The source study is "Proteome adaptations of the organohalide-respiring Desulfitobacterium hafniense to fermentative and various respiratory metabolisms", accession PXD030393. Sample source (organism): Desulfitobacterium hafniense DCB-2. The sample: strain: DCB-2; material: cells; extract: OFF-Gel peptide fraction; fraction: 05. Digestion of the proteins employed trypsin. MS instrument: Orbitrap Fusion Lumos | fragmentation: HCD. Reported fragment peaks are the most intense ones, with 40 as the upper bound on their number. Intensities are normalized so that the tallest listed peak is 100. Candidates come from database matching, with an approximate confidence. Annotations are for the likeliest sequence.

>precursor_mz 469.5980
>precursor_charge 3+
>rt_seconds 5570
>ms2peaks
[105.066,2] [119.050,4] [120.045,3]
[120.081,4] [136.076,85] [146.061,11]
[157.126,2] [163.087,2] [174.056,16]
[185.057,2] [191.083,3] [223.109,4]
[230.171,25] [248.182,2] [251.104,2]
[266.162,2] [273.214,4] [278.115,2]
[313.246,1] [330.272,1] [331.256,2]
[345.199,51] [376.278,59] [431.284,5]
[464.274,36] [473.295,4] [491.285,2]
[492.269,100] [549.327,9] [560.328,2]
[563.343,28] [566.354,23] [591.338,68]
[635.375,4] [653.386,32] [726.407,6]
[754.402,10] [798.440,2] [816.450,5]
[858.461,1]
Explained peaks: 376.28: y_1, 566.35: y_2, 653.39: y_3, 816.45: y_4, 345.20: b_1, 492.27: b_2, 591.34: b_3, 754.40: b_4, 549.33: y_2-NH3, 635.38: y_3-H2O, 798.44: y_4-H2O, 464.27: a_2, 563.34: a_3, 726.41: a_4, 223.11: int. YS-CO, 251.10: int. YS, 278.12: int. SW[Trp->Kynurenin], 120.08: F immonium, 136.08: Y immonium, 230.17: tag ion
What it could be:
1. [TMT6plex]-DFVYSW[Trp->Kynurenin]K[TMT6plex], fairly confident
Modifications: a TMT 6/10/11-plex tag on the N-terminus, oxidation to kynurenine on W6 and a TMT 6/10/11-plex tag on K7 | Elemental formula: C62[13C]8H101N11[15N]2O17 | Matched intensity: 89% | Backbone bonds with an ion: 6 of 6 | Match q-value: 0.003 | Source protein: Extracellular solute-binding protein family 5 (Dhaf_3016, B8FZX8) | Protein's organism: Desulfitobacterium hafniense | Precursor neutral mass: 1405.772 Da | Residues whose order the peaks leave open: none